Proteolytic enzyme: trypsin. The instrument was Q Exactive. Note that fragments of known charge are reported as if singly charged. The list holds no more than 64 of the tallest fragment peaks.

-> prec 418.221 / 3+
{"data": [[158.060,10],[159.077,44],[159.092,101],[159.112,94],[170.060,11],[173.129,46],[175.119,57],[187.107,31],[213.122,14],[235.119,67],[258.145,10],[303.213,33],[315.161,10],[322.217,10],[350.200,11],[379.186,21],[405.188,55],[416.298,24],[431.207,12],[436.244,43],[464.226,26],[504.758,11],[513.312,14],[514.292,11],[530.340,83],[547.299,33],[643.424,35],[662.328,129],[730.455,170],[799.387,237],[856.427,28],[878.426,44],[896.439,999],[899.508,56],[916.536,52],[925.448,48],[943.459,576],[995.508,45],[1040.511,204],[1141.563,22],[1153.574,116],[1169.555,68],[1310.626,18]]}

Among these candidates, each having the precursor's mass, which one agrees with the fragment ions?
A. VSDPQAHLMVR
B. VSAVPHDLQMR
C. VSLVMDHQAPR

Candidate B. Matching b and y ions: 3 for A, 9 for B and 3 for C.

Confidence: 99%
Fragment annotation: 175.119 y1+; 547.299 y4+; 662.328 y5+; 799.387 y6+; 896.439 y7+; 995.508 y8+; 1153.574 y10+; 187.107 b2+; 258.145 b3+; 878.426 y7-H2O+; 159.112 a2+; 159.077 internal SA; 235.119 internal PH